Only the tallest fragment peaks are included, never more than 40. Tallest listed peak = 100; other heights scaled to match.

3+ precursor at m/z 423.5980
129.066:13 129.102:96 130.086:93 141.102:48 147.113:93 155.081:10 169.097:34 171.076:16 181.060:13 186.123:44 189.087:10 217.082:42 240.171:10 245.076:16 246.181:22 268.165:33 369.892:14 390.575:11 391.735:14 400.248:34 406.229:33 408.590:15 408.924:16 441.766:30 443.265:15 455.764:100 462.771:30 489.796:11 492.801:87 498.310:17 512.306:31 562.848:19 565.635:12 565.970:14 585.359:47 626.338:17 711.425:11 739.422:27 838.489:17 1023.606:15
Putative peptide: VK[+57.0215]VNRQQLVK (0.75); [+57.0215]-VKVNRQQLVK (0.10)
The site of the modification is ambiguous.
Measured neutral mass: 1267.772 Da
Matched peaks for the first candidate:
147.113  y1
246.181  y2
443.265  y7(2+)
492.801  y8(2+)
585.359  y9(2+)
390.575  y9(3+)
391.735  b6(2+)
455.764  b7(2+)
1023.606  b8
512.306  b8(2+)
129.102  y1-H2O
130.086  y1-NH3
268.165  b2-NH3

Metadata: Proteins were subjected to digestion with trypsin. Fragmentation was carried out by HCD, with Orbitrap Exploris 480 as the instrument.